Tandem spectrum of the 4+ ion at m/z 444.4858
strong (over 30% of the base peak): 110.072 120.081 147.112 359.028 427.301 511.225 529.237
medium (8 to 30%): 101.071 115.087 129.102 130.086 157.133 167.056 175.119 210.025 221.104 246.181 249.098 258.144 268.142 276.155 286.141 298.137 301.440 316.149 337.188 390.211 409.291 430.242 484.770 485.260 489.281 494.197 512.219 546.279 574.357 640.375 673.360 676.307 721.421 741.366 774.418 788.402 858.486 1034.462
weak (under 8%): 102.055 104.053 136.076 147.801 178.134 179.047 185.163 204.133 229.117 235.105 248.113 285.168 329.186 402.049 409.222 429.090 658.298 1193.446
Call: ERQDFIQHFSQIVK (99%)
Error: -1.2 ppm; Intensity explained: 42%; Bonds covered: 7 of 13; Measured neutral mass: 1773.914 Da; Stretches of unproven order: E1-D4, I6-Q7, S10-I12
Ions assigned:
- 147.112: y1
- 246.181: y2
- 574.357: y5
- 721.421: y6
- 858.486: y7
- 529.237: b4
- 676.307: b5
- 129.102: y1-H2O
- 130.086: y1-NH3
- 484.770: y8-H2O^2+
- 485.260: y8-NH3^2+
- 268.142: b2-H2O
- 511.225: b4-H2O
- 658.298: b5-H2O
- 102.055: a1
- 101.071: imm Q
- 110.072: imm H
- 120.081: imm F

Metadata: The sample is from Sus scrofa domesticus. Proteins were subjected to digestion with trypsin. Acquisition: HCD on Q Exactive HF.